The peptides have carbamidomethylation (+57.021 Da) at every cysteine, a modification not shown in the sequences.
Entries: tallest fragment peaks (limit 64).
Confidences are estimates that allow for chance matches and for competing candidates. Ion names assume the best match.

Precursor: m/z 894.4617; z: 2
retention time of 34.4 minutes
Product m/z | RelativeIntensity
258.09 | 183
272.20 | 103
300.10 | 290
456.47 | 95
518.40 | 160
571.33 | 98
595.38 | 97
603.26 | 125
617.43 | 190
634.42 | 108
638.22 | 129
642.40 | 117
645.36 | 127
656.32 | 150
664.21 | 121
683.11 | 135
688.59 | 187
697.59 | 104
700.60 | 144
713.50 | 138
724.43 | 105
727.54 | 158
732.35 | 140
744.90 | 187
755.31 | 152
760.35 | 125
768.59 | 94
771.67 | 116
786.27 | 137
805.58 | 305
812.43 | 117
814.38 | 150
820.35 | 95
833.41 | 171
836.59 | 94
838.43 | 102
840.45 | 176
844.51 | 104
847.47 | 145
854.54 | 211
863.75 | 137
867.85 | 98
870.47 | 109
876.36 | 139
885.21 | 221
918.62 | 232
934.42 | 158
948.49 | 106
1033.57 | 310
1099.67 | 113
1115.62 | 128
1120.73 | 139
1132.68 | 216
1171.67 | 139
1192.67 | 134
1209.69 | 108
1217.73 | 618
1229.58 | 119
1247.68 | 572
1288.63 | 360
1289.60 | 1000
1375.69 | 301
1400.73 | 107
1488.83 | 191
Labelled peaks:
518.40  y6
617.43  y7 +V
732.35  y8 +D
847.47  y9 +D
918.62  y10 +A
1033.57  y11 +D
1132.68  y12 +V
1247.68  y13 +D
1375.69  y14 +K
688.59  y14(2+)
1488.83  y15 +L
744.90  y15(2+)
300.10  b2 +LW
656.32  b5 +LKD
870.47  b7 +VD
1171.67  b10 +ADD
1115.62  y12-NH3
272.20  a2
727.54  a6
1400.73  a13
Plausible peptides: {"LWLKDVDADDVGTVGGK": 0.99}
Modified residues: none
Chemical formula: C79H126N20O27
Calculated mass: 1786.9101 Da
Mass error: -0.7 ppm
Matched intensity: 35%
Backbone bonds with an ion: 10 of 16
Precursor neutral mass: 1786.909 Da
Termini: one end was not made by the enzyme
Order not fixed by the main ion series: L1-W2, G12-K17

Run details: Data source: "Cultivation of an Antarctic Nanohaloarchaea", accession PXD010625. Recorded for this sample: run type: fraction series; organism: Candidatus Nanohaloarchaeum antarcticus with Halorubrum lacusprofundi (enrichment co-culture); material: cells (whole cell protein extract); extract: SDS-PAGE gel slice, in-gel trypsin digest; fraction: gel slice 95-175 kDa. Protease: trypsin. Mass spectrometer: Orbitrap Fusion Lumos. Low-resolution MS/MS; allow 0.5 m/z on fragment masses.